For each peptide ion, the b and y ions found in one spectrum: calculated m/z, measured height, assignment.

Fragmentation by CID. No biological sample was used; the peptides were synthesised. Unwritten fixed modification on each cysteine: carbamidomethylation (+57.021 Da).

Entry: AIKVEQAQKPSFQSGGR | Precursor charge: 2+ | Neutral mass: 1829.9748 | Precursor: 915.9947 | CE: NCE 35
mass Intensity ion
376.1939 2.00 y4
412.2918 5.00 b4
504.2525 2.00 y5
541.3344 4.00 b5
645.8311 1.00 y12²⁺
651.3209 5.00 y6
669.3930 4.00 b6
710.3524 3.00 y13²⁺
738.3529 3.00 y7
740.4301 8.00 b7
759.8866 9.00 y14²⁺
823.9341 22.00 y15²⁺
835.4057 100.00 y8
868.4887 14.00 b8
880.4761 3.00 y16²⁺
963.5007 27.00 y9
996.5837 34.01 b9
1091.5592 16.00 y10
1093.6365 2.00 b10
1162.5963 20.00 y11
1180.6685 2.00 b11
1290.6549 15.00 y12
1327.7368 3.00 b12
1419.6975 17.00 y13
1455.7954 4.00 b13
1518.7660 5.00 y14
1656.8704 1.00 b16

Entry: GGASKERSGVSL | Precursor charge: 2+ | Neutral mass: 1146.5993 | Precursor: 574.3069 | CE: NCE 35
mass Intensity ion
186.0873 4.50 b3
219.1339 25.85 y2
273.1194 13.49 b4
318.2024 2.25 y3
343.6826 1.12 b7²⁺
387.1987 4.50 b8²⁺
401.2143 8.99 b5
415.7094 17.98 b9²⁺
438.2509 17.98 y8²⁺
462.2558 5.62 y5
465.2436 95.51 b10²⁺
481.7669 41.58 y9²⁺
508.7596 86.52 b11²⁺
517.2855 16.86 y10²⁺
530.2569 21.35 b6
545.7962 14.61 y11²⁺
618.3569 44.95 y6
686.3580 21.35 b7
747.3995 100.00 y7
773.3900 8.99 b8
830.4115 7.87 b9
875.4945 25.85 y8
929.4799 37.08 b10
962.5266 14.61 y9
1016.5120 1.12 b11
1033.5636 2.25 y10

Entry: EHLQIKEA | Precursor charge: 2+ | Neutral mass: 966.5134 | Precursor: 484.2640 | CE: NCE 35
mass Intensity ion
219.0975 21.74 y2
267.1088 34.79 b2
294.6712 4.35 y5²⁺
311.1714 4.35 b5²⁺
347.1925 95.65 y3
375.2189 8.70 b6²⁺
380.1928 39.14 b3
419.7427 43.48 y7²⁺
439.7402 73.93 b7²⁺
460.2766 65.23 y4
508.2514 13.05 b4
588.3351 52.20 y5
621.3355 39.14 b5
701.4192 100.00 y6
749.4304 30.44 b6

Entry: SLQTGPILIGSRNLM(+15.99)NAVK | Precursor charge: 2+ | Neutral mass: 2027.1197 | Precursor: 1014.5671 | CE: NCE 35
mass Intensity ion
771.4453 20.00 y14²⁺
799.9560 39.99 y15²⁺
850.4798 60.01 y16²⁺
891.9802 60.01 b17²⁺
914.5091 39.99 y17²⁺
923.5560 39.99 b9
941.5144 60.01 b18²⁺
961.5248 39.99 y8
971.0511 20.00 y18²⁺
1105.5782 100.00 y10
1218.6624 39.99 y11
1331.7463 39.99 y12
1450.8376 39.99 b14
1598.9047 20.00 y15

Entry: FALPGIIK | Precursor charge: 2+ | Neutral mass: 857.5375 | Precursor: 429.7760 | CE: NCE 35
mass Intensity ion
147.1128 2.00 y1
219.1128 64.99 b2
260.1969 3.00 y2
320.7232 11.00 y6²⁺
332.1969 25.00 b3
527.3552 93.02 y5
599.3552 2.00 b6
640.4392 100.00 y6
711.4763 13.00 y7
712.4392 8.00 b7

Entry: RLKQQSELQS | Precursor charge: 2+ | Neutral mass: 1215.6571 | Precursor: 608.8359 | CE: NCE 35
mass Intensity ion
234.1084 7.69 y2
270.1924 9.89 b2
327.7059 4.39 b5²⁺
347.1925 7.69 y3
371.2219 3.30 b6²⁺
398.2874 18.68 b3
435.7432 6.59 b7²⁺
474.2433 8.79 y8²⁺
476.2351 3.30 y4
492.2853 29.66 b8²⁺
526.3460 26.37 b4
556.3146 100.00 b9²⁺
563.2672 5.49 y5
654.4045 26.37 b5
691.3257 4.39 y6
741.4366 10.99 b6
819.3843 8.79 y7
870.4792 47.24 b7
947.4792 4.39 y8
983.5632 71.44 b8

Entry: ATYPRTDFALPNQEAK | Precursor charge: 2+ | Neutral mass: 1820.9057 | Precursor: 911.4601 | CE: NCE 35
mass Intensity ion
347.1925 1.00 y3
475.2511 2.00 y4
512.2484 1.00 b9²⁺
589.2940 3.00 y5
617.3091 1.00 y11²⁺
686.3468 58.01 y6
690.3569 2.00 b6
738.3675 3.00 b13²⁺
743.8860 5.00 y13²⁺
799.4308 9.00 y7
802.8888 4.00 b14²⁺
805.3839 27.00 b7
825.4177 8.00 y14²⁺
838.4073 3.00 b15²⁺
870.4680 3.00 y8
875.9416 1.00 y15²⁺
952.4523 5.00 b8
1017.5364 20.00 y9
1023.4894 13.00 b9
1136.5735 100.00 b10
1233.6110 3.00 y11
1347.6692 5.00 b12
1475.7278 5.00 b13
1486.7649 1.00 y13
1604.7704 10.00 b14
1675.8075 5.00 b15

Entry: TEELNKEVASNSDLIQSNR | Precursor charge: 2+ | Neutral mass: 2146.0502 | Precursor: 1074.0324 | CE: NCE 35
mass Intensity ion
360.1401 9.00 b3
376.1939 50.00 y3
473.2242 21.00 b4
504.2525 2.00 y4
507.7588 3.00 b9²⁺
523.7649 4.00 y9²⁺
551.2748 5.00 b10²⁺
567.2809 8.00 y10²⁺
587.2672 27.00 b5
608.2962 3.00 b11²⁺
617.3365 10.00 y5
651.8123 5.00 b12²⁺
709.3257 1.00 b13²⁺
715.3621 24.00 b6
716.8550 35.01 y13²⁺
730.4206 4.00 y6
765.8677 14.00 b14²⁺
780.9025 9.00 y14²⁺
822.4098 14.00 b15²⁺
837.9239 3.00 y15²⁺
844.4047 42.99 b7
845.4476 28.00 y7
886.4391 58.98 b16²⁺
894.4659 17.00 y16²⁺
929.9551 21.00 b17²⁺
932.4796 12.00 y8
943.4731 18.01 b8
958.9872 33.01 y17²⁺
986.9766 16.00 b18²⁺
1014.5102 32.01 b9
1023.5085 46.00 y18²⁺
1046.5225 39.99 y9
1101.5422 6.00 b10
1133.5546 2.00 y10
1204.5917 12.00 y11
1215.5852 6.00 b11
1302.6172 32.01 b12
1303.6600 87.01 y12
1417.6442 5.00 b13
1432.7026 16.00 y13
1530.7281 4.00 b14
1560.7976 41.99 y14
1674.8406 14.00 y15
1771.8708 16.00 b16
1787.9246 43.99 y16
1858.9028 14.00 b17
1916.9672 3.00 y17
1972.9458 100.00 b18

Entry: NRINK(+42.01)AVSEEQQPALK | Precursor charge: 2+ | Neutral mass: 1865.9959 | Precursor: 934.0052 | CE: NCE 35
mass Intensity ion
384.2354 1.00 b3
428.2867 45.00 y4
463.2643 1.00 b8²⁺
471.7482 1.00 y8²⁺
498.2783 7.00 b4
527.7856 3.00 b9²⁺
556.3453 2.00 y5
592.3069 1.00 b10²⁺
600.3170 1.00 y11²⁺
656.3362 3.00 b11²⁺
668.3839 9.00 b5
684.4039 8.00 y6
685.3698 2.00 y12²⁺
720.3655 5.00 b12²⁺
739.4210 13.00 b6
768.8919 3.00 b13²⁺
804.4105 8.00 b14²⁺
813.4465 11.00 y7
838.4894 54.98 b7
860.9525 6.00 b15²⁺
876.9838 2.00 y15²⁺
925.5214 68.02 b8
942.4891 1.00 y8
1029.5211 18.99 y9
1054.5640 23.00 b9
1128.5895 8.00 y10
1183.6066 25.00 b10
1199.6266 8.00 y11
1311.6652 21.00 b11
1369.7322 2.00 y12
1439.7238 100.00 b12
1483.7751 3.00 y13
1596.8591 2.00 y14
1607.8136 8.00 b14
1720.8977 6.00 b15

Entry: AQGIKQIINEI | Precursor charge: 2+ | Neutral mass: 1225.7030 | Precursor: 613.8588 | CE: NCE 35
mass Intensity ion
200.1030 5.00 b2
257.1244 5.00 b3
261.1445 6.00 y2
370.2085 16.00 b4
375.1874 23.00 y3
426.7687 3.00 b8²⁺
429.2582 2.00 y7²⁺
483.7902 26.00 b9²⁺
485.8002 2.00 y8²⁺
488.2715 12.00 y4
498.3035 5.00 b5
514.3110 2.00 y9²⁺
548.3115 100.00 b10²⁺
578.3402 4.00 y10²⁺
601.3555 3.00 y5
626.3621 5.00 b6
729.4141 5.00 y6
739.4461 39.99 b7
852.5302 97.02 b8
857.5091 15.00 y7
966.5731 36.01 b9
970.5931 2.00 y8
1027.6146 22.00 y9
1095.6157 5.00 b10

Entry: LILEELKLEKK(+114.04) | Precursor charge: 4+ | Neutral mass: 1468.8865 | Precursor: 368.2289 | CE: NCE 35
mass Intensity ion
227.1754 11.00 b2
291.5237 4.00 y6³⁺
340.2595 1.00 b3
403.9200 1.00 b10³⁺
415.2467 100.00 y9³⁺
420.2655 1.00 b7²⁺
436.7818 3.00 y6²⁺
452.9414 23.00 y10³⁺
501.3031 11.00 y7²⁺
565.8244 18.01 y8²⁺
622.3665 2.00 y9²⁺

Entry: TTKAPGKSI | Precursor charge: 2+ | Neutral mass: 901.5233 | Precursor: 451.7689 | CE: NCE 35
mass Intensity ion
132.1019 3.00 y1
202.6288 2.00 y4²⁺
203.1026 22.00 b2
219.1339 43.99 y2
286.6738 2.00 y6²⁺
331.1976 21.00 b3
342.7056 23.00 b7²⁺
347.2289 5.00 y3
350.7213 70.02 y7²⁺
386.2216 87.01 b8²⁺
401.2451 15.00 y8²⁺
402.2347 75.00 b4
404.2504 7.00 y4
499.2875 3.00 b5
501.3031 100.00 y5
556.3090 4.00 b6
572.3402 73.00 y6
684.4039 81.01 b7
700.4352 50.98 y7
771.4359 4.00 b8
801.4828 2.00 y8

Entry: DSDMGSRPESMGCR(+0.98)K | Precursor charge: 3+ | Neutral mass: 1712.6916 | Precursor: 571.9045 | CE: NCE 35
mass Intensity ion
203.0663 4.00 b2
318.0932 18.01 b3
370.1649 1.00 y6²⁺
375.1478 1.00 b7²⁺
449.1337 11.00 b4
483.2126 10.00 y8²⁺
488.1955 3.00 b9²⁺
506.1552 5.00 b5
521.2501 7.00 y4
531.7115 4.00 b10²⁺
561.2631 9.00 y9²⁺
593.1872 2.00 b6
597.2317 3.00 b11²⁺
604.7792 16.00 y10²⁺
625.7424 2.00 b12²⁺
633.2899 100.00 y11²⁺
652.2905 2.00 y5
698.8101 50.98 y12²⁺
739.3226 3.00 y6
749.2883 5.00 b7
756.3236 47.00 y13²⁺
784.3004 2.00 b14²⁺
799.8396 2.00 y14²⁺
965.4179 2.00 y8

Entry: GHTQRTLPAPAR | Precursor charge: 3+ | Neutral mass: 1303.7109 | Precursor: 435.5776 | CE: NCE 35
mass Intensity ion
195.0876 16.13 b2
256.1530 25.81 y5²⁺
341.1750 9.68 b6²⁺
343.2088 12.90 y3
397.7170 100.00 b7²⁺
414.2459 3.23 y4
424.1939 100.00 b4
481.7620 6.45 b9²⁺
505.2987 38.72 y9²⁺
511.2987 93.55 y5
555.8226 54.83 y10²⁺
794.4268 12.90 b7